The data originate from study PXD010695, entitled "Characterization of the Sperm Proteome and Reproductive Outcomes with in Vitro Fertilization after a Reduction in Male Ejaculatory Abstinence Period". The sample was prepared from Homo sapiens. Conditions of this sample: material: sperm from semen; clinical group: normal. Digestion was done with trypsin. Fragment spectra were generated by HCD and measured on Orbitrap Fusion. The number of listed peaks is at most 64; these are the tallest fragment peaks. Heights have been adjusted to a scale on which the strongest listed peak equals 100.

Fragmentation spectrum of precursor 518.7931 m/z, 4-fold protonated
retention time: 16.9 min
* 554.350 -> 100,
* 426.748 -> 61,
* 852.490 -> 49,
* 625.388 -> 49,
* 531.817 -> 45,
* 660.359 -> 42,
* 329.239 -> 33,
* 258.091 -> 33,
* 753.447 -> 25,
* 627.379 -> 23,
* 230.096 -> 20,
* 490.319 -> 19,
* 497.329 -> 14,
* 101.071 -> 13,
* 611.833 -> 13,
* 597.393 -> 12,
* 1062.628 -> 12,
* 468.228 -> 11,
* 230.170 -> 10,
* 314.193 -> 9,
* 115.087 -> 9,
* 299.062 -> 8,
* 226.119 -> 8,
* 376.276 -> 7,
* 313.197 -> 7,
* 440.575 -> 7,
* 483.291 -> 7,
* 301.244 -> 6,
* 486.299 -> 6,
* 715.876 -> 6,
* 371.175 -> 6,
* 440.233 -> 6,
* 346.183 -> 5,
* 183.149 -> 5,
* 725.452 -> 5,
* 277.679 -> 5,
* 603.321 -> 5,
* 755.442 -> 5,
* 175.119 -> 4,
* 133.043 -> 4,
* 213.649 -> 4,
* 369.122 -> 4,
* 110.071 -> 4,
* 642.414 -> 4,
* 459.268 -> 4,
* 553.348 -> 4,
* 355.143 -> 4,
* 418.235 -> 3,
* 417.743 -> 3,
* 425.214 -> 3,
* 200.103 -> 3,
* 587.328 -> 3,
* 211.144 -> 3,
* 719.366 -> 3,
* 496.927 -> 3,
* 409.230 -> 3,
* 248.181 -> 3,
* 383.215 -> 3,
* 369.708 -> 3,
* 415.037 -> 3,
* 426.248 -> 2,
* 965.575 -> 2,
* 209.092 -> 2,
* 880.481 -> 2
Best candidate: [TMT6plex]-VPAGAQPC[Carbamidomethyl]PLPQHNK[TMT6plex]
Match probability: 99%
Not ruled out: none close
Modified residues: a TMT 6/10/11-plex tag on the N-terminus, carbamidomethylation on C8 and a TMT 6/10/11-plex tag on K15; Molecular formula: C86[13C]8H152N24[15N]2O24S; Error: +1.5 ppm; Share of listed intensity explained: 87%; Cleavages seen: 13 of 14; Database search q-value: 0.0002; Organism: Homo sapiens; Observed mass: 2071.143 Da
Ions assigned: 376.276 -> y1 +K[TMT6plex], 490.319 -> y2 +N, 627.379 -> y3 +H, 314.193 -> y3++, 755.442 -> y4 +Q, 852.490 -> y5 +P, 426.748 -> y5++, 965.575 -> y6 +L, 483.291 -> y6++, 1062.628 -> y7 +P, 531.817 -> y7++, 611.833 -> y8++ +C[Carbamidomethyl], 660.359 -> y9++ +P, 440.575 -> y9+++, 329.239 -> b1 +[TMT6plex]-V, 497.329 -> b3 +PA, 554.350 -> b4 +G, 625.388 -> b5 +A, 753.447 -> b6 +Q, 369.708 -> y4-NH3++, 418.235 -> y5-NH3++, 603.321 -> y8-NH3++, 715.876 -> y10-NH3++, 301.244 -> a1, 597.393 -> a5, 725.452 -> a6, 183.149 -> internal PL-CO, 200.103 -> internal AQ, 211.144 -> internal PL, 226.119 -> internal QP, 230.096 -> internal PC[Carbamidomethyl]-CO, 258.091 -> internal PC[Carbamidomethyl], 355.143 -> internal PC[Carbamidomethyl]P, 371.175 -> internal C[Carbamidomethyl]PL, 425.214 -> internal PAGAQ, 468.228 -> internal PC[Carbamidomethyl]PL, 101.071 -> Imm-Q, 110.071 -> Imm-H, 133.043 -> Imm-C(cam), 230.170 -> intact tag